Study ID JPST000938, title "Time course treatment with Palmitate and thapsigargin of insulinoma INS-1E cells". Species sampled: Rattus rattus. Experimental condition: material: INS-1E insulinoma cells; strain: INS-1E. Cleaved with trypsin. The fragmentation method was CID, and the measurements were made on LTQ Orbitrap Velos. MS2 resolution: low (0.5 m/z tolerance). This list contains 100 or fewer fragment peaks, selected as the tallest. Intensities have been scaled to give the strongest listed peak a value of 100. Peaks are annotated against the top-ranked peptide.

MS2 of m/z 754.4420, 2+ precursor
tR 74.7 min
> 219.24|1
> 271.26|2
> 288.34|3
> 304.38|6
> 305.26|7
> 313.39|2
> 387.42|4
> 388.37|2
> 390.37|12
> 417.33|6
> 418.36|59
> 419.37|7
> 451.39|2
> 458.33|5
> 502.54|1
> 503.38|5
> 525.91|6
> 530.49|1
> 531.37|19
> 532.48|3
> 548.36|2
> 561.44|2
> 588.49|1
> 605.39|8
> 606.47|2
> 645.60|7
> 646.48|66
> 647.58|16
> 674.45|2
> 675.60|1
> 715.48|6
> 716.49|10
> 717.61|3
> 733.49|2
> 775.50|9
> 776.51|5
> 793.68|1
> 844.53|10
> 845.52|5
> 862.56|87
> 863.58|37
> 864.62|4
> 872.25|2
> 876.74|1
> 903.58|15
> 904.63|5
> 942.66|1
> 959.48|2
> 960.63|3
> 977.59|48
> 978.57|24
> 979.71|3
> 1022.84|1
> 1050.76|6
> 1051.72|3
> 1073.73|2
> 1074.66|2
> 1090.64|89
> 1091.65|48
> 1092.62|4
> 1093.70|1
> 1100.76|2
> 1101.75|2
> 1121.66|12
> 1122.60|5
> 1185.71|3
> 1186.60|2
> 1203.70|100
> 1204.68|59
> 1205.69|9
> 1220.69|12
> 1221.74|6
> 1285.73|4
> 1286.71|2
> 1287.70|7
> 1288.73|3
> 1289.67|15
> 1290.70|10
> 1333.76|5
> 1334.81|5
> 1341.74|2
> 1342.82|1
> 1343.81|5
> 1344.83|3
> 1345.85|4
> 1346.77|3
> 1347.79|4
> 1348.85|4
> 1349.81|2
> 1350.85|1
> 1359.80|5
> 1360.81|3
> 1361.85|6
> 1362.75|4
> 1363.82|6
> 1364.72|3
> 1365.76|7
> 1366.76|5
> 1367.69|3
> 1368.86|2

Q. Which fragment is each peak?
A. [(288.34, "y2"), (387.42, "y3"), (458.33, "y4"), (605.39, "y5"), (733.49, "y6"), (862.56, "y7"), (977.59, "y8"), (1090.64, "y9"), (418.36, "b1"), (531.37, "b2"), (646.48, "b3"), (775.50, "b4"), (903.58, "b5"), (1050.76, "b6"), (1121.66, "b7"), (1220.69, "b8"), (1333.76, "b9"), (271.26, "y2-NH3"), (715.48, "y6-H2O"), (716.49, "y6-NH3"), (844.53, "y7-H2O"), (1203.70, "b8-NH3"), (390.37, "a1"), (503.38, "a2"), (419.37, "b1 M+1"), (532.48, "b2 M+1"), (606.47, "y5 M+1"), (647.58, "b3 M+1"), (717.61, "y6-NH3 M+1"), (776.51, "b4 M+1"), (863.58, "y7 M+1"), (904.63, "b5 M+1"), (978.57, "y8 M+1"), (1051.72, "b6 M+1"), (1091.65, "y9 M+1"), (1122.60, "b7 M+1"), (1204.68, "b8-NH3 M+1"), (1221.74, "b8 M+1")]

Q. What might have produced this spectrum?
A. (itraq8)-LLDEQFAVLR (99%)

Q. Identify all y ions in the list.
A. y2, y3, y4, y5, y6, y7, y8 and y9.

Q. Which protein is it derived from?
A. Huntingtin-interacting protein 1-related protein (Hip1r, Q99PW9, Rattus norvegicus), residues 627 to 636 (not unique: other genes encoding it, 1).